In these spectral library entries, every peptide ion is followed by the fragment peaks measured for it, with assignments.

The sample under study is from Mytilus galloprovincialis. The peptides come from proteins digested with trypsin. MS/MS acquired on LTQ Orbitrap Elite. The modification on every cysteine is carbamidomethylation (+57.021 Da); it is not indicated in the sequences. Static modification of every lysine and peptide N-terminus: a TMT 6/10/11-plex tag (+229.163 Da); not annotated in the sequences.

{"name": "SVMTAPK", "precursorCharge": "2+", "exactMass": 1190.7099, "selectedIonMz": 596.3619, "peaks": [
  {"productMz": 110.071, "int": 7},
  {"productMz": 173.149, "int": 4},
  {"productMz": 188.159, "int": 7},
  {"productMz": 230.170, "int": 66, "ann": "whole tag"},
  {"productMz": 253.241, "int": 95},
  {"productMz": 255.261, "int": 98},
  {"productMz": 257.255, "int": 69},
  {"productMz": 257.268, "int": 5},
  {"productMz": 259.274, "int": 49},
  {"productMz": 261.268, "int": 100},
  {"productMz": 289.207, "int": 5, "ann": "a1"},
  {"productMz": 317.201, "int": 31, "ann": "b1"},
  {"productMz": 330.271, "int": 4},
  {"productMz": 349.304, "int": 6},
  {"productMz": 376.275, "int": 13, "ann": "y1"},
  {"productMz": 388.275, "int": 6, "ann": "a2"},
  {"productMz": 416.270, "int": 17, "ann": "b2"},
  {"productMz": 473.327, "int": 59, "ann": "y2"},
  {"productMz": 519.314, "int": 5, "ann": "a3"},
  {"productMz": 544.366, "int": 12, "ann": "y3"},
  {"productMz": 547.309, "int": 21, "ann": "b3"},
  {"productMz": 604.330, "int": 5},
  {"productMz": 620.361, "int": 5, "ann": "a4"},
  {"productMz": 630.346, "int": 7, "ann": "b4-18"},
  {"productMz": 645.414, "int": 15, "ann": "y4"},
  {"productMz": 648.356, "int": 30, "ann": "b4"},
  {"productMz": 691.398, "int": 3, "ann": "a5"},
  {"productMz": 701.382, "int": 6, "ann": "b5-18"},
  {"productMz": 716.449, "int": 6},
  {"productMz": 719.395, "int": 29, "ann": "b5"},
  {"productMz": 723.396, "int": 9},
  {"productMz": 776.449, "int": 16, "ann": "y5"},
  {"productMz": 822.462, "int": 6},
  {"productMz": 860.486, "int": 4},
  {"productMz": 875.518, "int": 7, "ann": "y6"},
  {"productMz": 962.548, "int": 8},
  {"productMz": 1010.534, "int": 4},
  {"productMz": 1033.588, "int": 33},
  {"productMz": 1035.588, "int": 15},
  {"productMz": 1036.595, "int": 28}
]}
Probability correct: 0.99

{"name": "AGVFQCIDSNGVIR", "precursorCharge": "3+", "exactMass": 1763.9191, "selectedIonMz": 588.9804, "peaks": [
  {"productMz": 101.070, "int": 10, "ann": "Q immonium"},
  {"productMz": 110.071, "int": 6},
  {"productMz": 120.081, "int": 57, "ann": "F immonium"},
  {"productMz": 133.043, "int": 14, "ann": "C(cam) immonium"},
  {"productMz": 158.092, "int": 3, "ann": "y1-17"},
  {"productMz": 175.119, "int": 14, "ann": "y1"},
  {"productMz": 198.087, "int": 4},
  {"productMz": 230.170, "int": 12, "ann": "whole tag"},
  {"productMz": 246.127, "int": 7},
  {"productMz": 251.247, "int": 18},
  {"productMz": 255.261, "int": 13},
  {"productMz": 257.255, "int": 10},
  {"productMz": 259.104, "int": 5, "ann": "int. SNG"},
  {"productMz": 259.274, "int": 10},
  {"productMz": 261.269, "int": 14},
  {"productMz": 271.176, "int": 8, "ann": "y2-17"},
  {"productMz": 276.134, "int": 6, "ann": "int. FQ"},
  {"productMz": 288.203, "int": 3, "ann": "y2"},
  {"productMz": 301.207, "int": 7, "ann": "b1"},
  {"productMz": 358.229, "int": 26, "ann": "b2"},
  {"productMz": 374.131, "int": 8, "ann": "int. DSNG"},
  {"productMz": 376.275, "int": 4},
  {"productMz": 429.303, "int": 36, "ann": "a3"},
  {"productMz": 444.294, "int": 6, "ann": "y4"},
  {"productMz": 457.297, "int": 100, "ann": "b3"},
  {"productMz": 558.337, "int": 7, "ann": "y5"},
  {"productMz": 576.370, "int": 14, "ann": "a4"},
  {"productMz": 604.366, "int": 57, "ann": "b4"},
  {"productMz": 621.390, "int": 12},
  {"productMz": 645.368, "int": 43, "ann": "y6"},
  {"productMz": 704.428, "int": 11, "ann": "a5"},
  {"productMz": 732.424, "int": 30, "ann": "b5"},
  {"productMz": 742.382, "int": 3, "ann": "y7-18"},
  {"productMz": 743.371, "int": 5, "ann": "y7-17"},
  {"productMz": 760.395, "int": 71, "ann": "y7"},
  {"productMz": 801.445, "int": 11},
  {"productMz": 864.456, "int": 9, "ann": "a6"},
  {"productMz": 873.478, "int": 23, "ann": "y8"},
  {"productMz": 892.458, "int": 6, "ann": "b6"},
  {"productMz": 1033.511, "int": 23, "ann": "y9"}
]}
Probability correct: 0.99

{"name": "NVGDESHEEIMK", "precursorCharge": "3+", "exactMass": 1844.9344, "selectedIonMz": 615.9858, "peaks": [
  {"productMz": 110.071, "int": 100, "ann": "H immonium"},
  {"productMz": 136.076, "int": 13},
  {"productMz": 175.119, "int": 11},
  {"productMz": 230.170, "int": 36, "ann": "whole tag"},
  {"productMz": 251.248, "int": 39},
  {"productMz": 255.261, "int": 59},
  {"productMz": 259.275, "int": 54},
  {"productMz": 261.268, "int": 55},
  {"productMz": 310.357, "int": 9},
  {"productMz": 318.751, "int": 10},
  {"productMz": 361.667, "int": 10},
  {"productMz": 376.276, "int": 32, "ann": "y1"},
  {"productMz": 429.089, "int": 19},
  {"productMz": 507.317, "int": 26, "ann": "y2"},
  {"productMz": 562.353, "int": 9},
  {"productMz": 582.062, "int": 9},
  {"productMz": 620.401, "int": 23, "ann": "y3"},
  {"productMz": 630.321, "int": 10},
  {"productMz": 675.664, "int": 12},
  {"productMz": 680.063, "int": 10},
  {"productMz": 744.371, "int": 26, "ann": "b5"},
  {"productMz": 749.444, "int": 40, "ann": "y4"},
  {"productMz": 803.413, "int": 15, "ann": "a6"},
  {"productMz": 813.394, "int": 24, "ann": "b6-18"},
  {"productMz": 828.099, "int": 10},
  {"productMz": 831.406, "int": 63, "ann": "b6"},
  {"productMz": 859.615, "int": 12},
  {"productMz": 878.485, "int": 27, "ann": "y5"},
  {"productMz": 882.192, "int": 10},
  {"productMz": 887.522, "int": 14},
  {"productMz": 1085.840, "int": 15},
  {"productMz": 1133.453, "int": 13},
  {"productMz": 1145.817, "int": 12},
  {"productMz": 1189.822, "int": 13},
  {"productMz": 1243.239, "int": 14},
  {"productMz": 1280.476, "int": 13},
  {"productMz": 1498.542, "int": 14},
  {"productMz": 1517.010, "int": 16},
  {"productMz": 1540.077, "int": 17},
  {"productMz": 1569.395, "int": 14}
]}
Probability correct: 0.99

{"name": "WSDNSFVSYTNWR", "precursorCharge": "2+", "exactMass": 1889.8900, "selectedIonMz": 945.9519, "peaks": [
  {"productMz": 159.092, "int": 10, "ann": "W immonium"},
  {"productMz": 175.119, "int": 18, "ann": "y1"},
  {"productMz": 188.160, "int": 14},
  {"productMz": 230.170, "int": 67, "ann": "whole tag"},
  {"productMz": 251.248, "int": 64},
  {"productMz": 253.242, "int": 42},
  {"productMz": 255.261, "int": 25},
  {"productMz": 257.255, "int": 74},
  {"productMz": 261.269, "int": 100},
  {"productMz": 388.255, "int": 11, "ann": "a1"},
  {"productMz": 458.216, "int": 10, "ann": "y3-17"},
  {"productMz": 618.309, "int": 16, "ann": "b3"},
  {"productMz": 669.921, "int": 12},
  {"productMz": 687.330, "int": 13},
  {"productMz": 687.780, "int": 10},
  {"productMz": 819.379, "int": 17, "ann": "b5"},
  {"productMz": 938.456, "int": 15, "ann": "a6"},
  {"productMz": 959.099, "int": 14},
  {"productMz": 965.400, "int": 9},
  {"productMz": 966.449, "int": 13, "ann": "b6"},
  {"productMz": 1065.514, "int": 17, "ann": "b7"},
  {"productMz": 1152.552, "int": 13, "ann": "b8"},
  {"productMz": 1211.521, "int": 9},
  {"productMz": 1228.857, "int": 12},
  {"productMz": 1273.592, "int": 49, "ann": "y10"},
  {"productMz": 1282.571, "int": 12},
  {"productMz": 1296.987, "int": 10},
  {"productMz": 1387.954, "int": 14},
  {"productMz": 1393.551, "int": 11},
  {"productMz": 1457.436, "int": 10},
  {"productMz": 1475.652, "int": 25, "ann": "y12"},
  {"productMz": 1534.909, "int": 10},
  {"productMz": 1573.411, "int": 13},
  {"productMz": 1616.920, "int": 12},
  {"productMz": 1632.690, "int": 12},
  {"productMz": 1641.285, "int": 16},
  {"productMz": 1717.741, "int": 19},
  {"productMz": 1733.771, "int": 67},
  {"productMz": 1735.766, "int": 29},
  {"productMz": 1866.089, "int": 14}
]}
Probability correct: 0.99